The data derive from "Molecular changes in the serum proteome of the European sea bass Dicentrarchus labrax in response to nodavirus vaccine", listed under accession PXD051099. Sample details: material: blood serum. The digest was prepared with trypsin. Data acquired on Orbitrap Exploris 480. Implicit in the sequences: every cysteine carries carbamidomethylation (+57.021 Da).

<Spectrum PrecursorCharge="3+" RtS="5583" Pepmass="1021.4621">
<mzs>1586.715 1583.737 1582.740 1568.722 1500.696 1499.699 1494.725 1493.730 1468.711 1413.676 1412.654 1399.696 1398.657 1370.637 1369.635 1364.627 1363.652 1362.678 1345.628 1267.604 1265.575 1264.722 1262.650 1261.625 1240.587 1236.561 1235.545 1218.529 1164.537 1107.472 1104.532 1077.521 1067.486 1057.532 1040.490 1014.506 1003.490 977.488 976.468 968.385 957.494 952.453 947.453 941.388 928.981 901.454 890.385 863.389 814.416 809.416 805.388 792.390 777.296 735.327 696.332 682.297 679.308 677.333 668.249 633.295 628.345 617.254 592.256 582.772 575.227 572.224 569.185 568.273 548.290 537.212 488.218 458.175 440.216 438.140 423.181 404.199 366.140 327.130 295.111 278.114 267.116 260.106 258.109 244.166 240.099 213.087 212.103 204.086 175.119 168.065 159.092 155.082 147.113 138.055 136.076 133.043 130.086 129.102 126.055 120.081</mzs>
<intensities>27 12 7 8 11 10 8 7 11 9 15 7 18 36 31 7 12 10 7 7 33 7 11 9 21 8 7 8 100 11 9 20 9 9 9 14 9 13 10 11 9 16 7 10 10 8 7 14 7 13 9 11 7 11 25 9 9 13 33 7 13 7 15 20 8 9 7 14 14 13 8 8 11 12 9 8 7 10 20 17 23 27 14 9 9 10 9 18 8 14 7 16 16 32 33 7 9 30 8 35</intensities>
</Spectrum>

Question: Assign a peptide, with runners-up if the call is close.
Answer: VCYNMPDNLQQISSFTPDFQECIQK
Conf.: very high, 99%
Other contenders: none found

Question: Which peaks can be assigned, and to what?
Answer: immonium F = 120.081, y1-H2O = 129.102, y1-NH3 = 130.086, immonium C(cam) = 133.043, immonium Y = 136.076, y1 = 147.113, b2 = 260.106, int. PDN = 327.130, int. PDNL = 440.216, int. PDFQ = 488.218, b4 = 537.212, y4 = 548.290, int. PDNLQ = 568.273, int. CYNM = 569.185, y9 2+ = 582.772, int. PDFQE = 617.254, y10 2+ = 633.295, b5 = 668.249, y5 = 677.333, int. PDNLQQ = 696.332, y6 = 805.388, y7 = 952.453, y8 = 1067.486, b9 = 1107.472, y9 = 1164.537, y10 = 1265.575, y11 = 1412.654, y12 = 1499.699, y12 M+1 = 1500.696, y13-H2O = 1568.722, y13 = 1586.715
Further peaks fit a co-eluting peptide: MYYNVEYTIQETTCPK (2+, m/z 1020.46): y2 = 244.166, b2 = 295.111, y3 = 404.199, b3 = 458.175, y7 = 863.389, y9 = 1077.521, y10 = 1240.587, y11 = 1369.635, y13 = 1582.740